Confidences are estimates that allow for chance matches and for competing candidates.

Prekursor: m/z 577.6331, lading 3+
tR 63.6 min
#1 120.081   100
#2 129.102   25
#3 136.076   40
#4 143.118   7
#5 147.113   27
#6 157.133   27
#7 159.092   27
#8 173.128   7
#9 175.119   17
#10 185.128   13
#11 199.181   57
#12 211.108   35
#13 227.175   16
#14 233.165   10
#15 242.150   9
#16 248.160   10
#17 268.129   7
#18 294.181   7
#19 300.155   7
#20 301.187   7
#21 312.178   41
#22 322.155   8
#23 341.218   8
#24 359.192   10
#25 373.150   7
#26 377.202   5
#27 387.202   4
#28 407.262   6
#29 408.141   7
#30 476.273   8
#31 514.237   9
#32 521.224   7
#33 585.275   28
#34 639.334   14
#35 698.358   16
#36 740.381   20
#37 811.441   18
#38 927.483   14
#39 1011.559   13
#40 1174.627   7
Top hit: IAGEWYSILLASDHR (99%)
Bond coverage: 10 of 14
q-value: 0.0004
Annotated peaks:
ion	m/z
y1	175.119
y2	312.178
y4	514.237
y5	585.275
y6	698.358
y7	811.441
y9	1011.559
y10	1174.627
b2	185.128
b3	242.150
a2	157.133
GEW internal	373.150
imm(Y)	136.076
imm(W)	159.092

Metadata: Source species: Capra hircus. Recorded for this sample: material: rumen fluid. Digestion was done with trypsin. Data acquired on Q Exactive HF.